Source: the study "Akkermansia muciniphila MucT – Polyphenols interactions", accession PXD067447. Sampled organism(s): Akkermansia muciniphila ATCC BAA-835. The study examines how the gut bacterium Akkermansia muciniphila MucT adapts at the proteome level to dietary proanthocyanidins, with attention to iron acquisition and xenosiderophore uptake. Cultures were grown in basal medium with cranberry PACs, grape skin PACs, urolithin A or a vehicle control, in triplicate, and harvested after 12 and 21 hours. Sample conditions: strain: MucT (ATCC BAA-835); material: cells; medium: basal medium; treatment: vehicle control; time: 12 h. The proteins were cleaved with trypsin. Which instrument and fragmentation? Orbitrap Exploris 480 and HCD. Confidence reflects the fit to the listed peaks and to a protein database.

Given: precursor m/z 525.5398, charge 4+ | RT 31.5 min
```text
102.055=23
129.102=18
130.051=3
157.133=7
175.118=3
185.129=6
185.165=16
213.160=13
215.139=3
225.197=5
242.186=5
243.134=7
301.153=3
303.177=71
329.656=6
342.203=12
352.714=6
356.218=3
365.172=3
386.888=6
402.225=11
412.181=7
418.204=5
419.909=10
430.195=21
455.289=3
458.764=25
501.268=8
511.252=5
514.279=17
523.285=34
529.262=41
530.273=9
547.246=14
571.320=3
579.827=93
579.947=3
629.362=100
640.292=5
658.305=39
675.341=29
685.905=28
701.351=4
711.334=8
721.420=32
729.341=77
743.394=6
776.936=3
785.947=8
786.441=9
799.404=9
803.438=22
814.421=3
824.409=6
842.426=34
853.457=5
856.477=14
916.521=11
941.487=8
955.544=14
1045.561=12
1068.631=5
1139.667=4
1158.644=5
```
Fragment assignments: 175.118 is y1 | 303.177 is y2 | 418.204 is y3 | 547.246 is y4 | 675.341 is y5 | 803.438 is y6 | 402.225 is y6²⁺ | 916.521 is y7 | 458.764 is y7²⁺ | 1045.561 is y8 | 523.285 is y8²⁺ | 1158.644 is y9 | 579.827 is y9²⁺ | 386.888 is y9³⁺ | 629.362 is y10²⁺ | 419.909 is y10³⁺ | 685.905 is y11²⁺ | 721.420 is y12²⁺ | 785.947 is y13²⁺ | 301.153 is b3 | 430.195 is b4 | 529.262 is b5 | 658.305 is b6 | 329.656 is b6²⁺ | 729.341 is b7 | 365.172 is b7²⁺ | 842.426 is b8 | 941.487 is b9 | 514.279 is y8-H2O²⁺ | 571.320 is y9-NH3²⁺ | 412.181 is b4-H2O | 511.252 is b5-H2O | 640.292 is b6-H2O | 711.334 is b7-H2O | 824.409 is b8-H2O | 501.268 is a5 | 701.351 is a7 | 157.133 is internal-AI-CO | 185.129 is internal-AI | 185.165 is internal-IV-CO | 213.160 is internal-IV | 215.139 is internal-LE-CO | 242.186 is internal-IK | 243.134 is internal-LE | 342.203 is internal-VLE | 356.218 is internal-LEI | 455.289 is internal-IVLE | 102.055 is Imm-E
Candidates, best first:
#1 KGDEVEAIVLEIKKEDQR - high
Modifications: none; Elemental formula: C90H155N25O32; Precursor mass error: +1.5 ppm; Intensity explained: 89%; Bonds covered: 15 of 17; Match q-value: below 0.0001; Species: Akkermansia muciniphila; Order not fixed by the main ion series: K1-D3